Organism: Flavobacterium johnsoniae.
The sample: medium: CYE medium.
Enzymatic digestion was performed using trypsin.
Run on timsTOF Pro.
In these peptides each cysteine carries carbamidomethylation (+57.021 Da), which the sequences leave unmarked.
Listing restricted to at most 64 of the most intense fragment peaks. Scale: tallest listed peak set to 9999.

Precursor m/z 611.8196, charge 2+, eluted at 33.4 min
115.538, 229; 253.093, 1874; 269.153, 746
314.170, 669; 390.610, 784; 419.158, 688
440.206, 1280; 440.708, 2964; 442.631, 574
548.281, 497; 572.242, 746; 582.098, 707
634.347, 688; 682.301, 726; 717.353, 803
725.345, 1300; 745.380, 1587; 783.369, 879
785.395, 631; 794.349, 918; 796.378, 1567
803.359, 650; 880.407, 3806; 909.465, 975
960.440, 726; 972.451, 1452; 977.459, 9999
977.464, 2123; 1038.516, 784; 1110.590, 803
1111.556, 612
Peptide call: IAELAQYGTEK (prob. 90%)
Modifications: none
Elemental formula: C54H87N13O19
Calculated monoisotopic mass: 1221.6241 Da
Share of listed intensity explained: 12%
Bond coverage: 4 of 10
Protein: Candidate alpha-glycosidase Glycoside hydrolase family 97 (Fjoh_3873, A5FD29)
Species: Flavobacterium johnsoniae
Peaks accounted for: 725.345 is y(6), 796.378 is y(7) +A, 909.465 is y(8) +L, 1038.516 is y(9) +E, 314.170 is b(3) +IAE